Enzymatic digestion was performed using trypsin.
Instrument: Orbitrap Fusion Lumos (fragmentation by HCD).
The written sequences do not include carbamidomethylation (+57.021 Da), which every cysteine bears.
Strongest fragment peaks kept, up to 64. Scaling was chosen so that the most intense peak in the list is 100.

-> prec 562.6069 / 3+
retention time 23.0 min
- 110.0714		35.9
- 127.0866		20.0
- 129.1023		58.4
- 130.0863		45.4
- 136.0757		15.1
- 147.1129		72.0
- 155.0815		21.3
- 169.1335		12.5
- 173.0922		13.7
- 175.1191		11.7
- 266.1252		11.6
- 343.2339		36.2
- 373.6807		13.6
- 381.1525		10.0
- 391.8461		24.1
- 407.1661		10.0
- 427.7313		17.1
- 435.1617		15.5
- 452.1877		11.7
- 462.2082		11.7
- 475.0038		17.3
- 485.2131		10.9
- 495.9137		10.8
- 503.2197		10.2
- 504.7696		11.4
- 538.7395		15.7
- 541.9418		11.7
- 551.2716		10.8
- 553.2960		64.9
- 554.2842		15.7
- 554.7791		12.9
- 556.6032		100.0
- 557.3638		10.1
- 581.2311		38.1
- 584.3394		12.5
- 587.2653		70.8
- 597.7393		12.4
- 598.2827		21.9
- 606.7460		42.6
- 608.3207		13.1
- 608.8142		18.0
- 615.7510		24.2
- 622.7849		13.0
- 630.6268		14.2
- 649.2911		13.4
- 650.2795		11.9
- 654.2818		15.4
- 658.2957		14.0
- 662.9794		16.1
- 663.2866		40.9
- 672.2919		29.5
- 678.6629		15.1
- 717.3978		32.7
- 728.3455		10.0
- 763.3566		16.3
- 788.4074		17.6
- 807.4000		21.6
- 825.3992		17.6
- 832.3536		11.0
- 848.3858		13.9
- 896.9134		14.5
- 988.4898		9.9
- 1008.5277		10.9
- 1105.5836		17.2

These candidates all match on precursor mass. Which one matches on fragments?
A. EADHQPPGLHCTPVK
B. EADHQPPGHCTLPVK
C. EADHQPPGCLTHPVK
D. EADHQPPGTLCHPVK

B fits best.

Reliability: confident
Peak assignments: imm H = 110.0714; internal PG-28 = 127.0866; y1-18 = 129.1023; y1-17 = 130.0863; y1 = 147.1129; internal PG = 155.0815; a2 = 173.0922; internal HQ = 266.1252; y3 = 343.2339; internal DHQ = 381.1525; y7^2 = 427.7313; b4-18 = 435.1617; internal ADHQ = 452.1877; b9^2 = 485.2131; y13^3 = 495.9137; y9^2 = 504.7696; y10^2 = 553.2960; prec-18^3 = 556.6032; y5 = 557.3638; b5 = 581.2311; b11-18^2 = 606.7460; y11-18^2 = 608.3207; y11-17^2 = 608.8142; b11^2 = 615.7510; b12-18^2 = 663.2866; b12^2 = 672.2919; y6 = 717.3978; b8 = 832.3536; y9 = 1008.5277; y10 = 1105.5836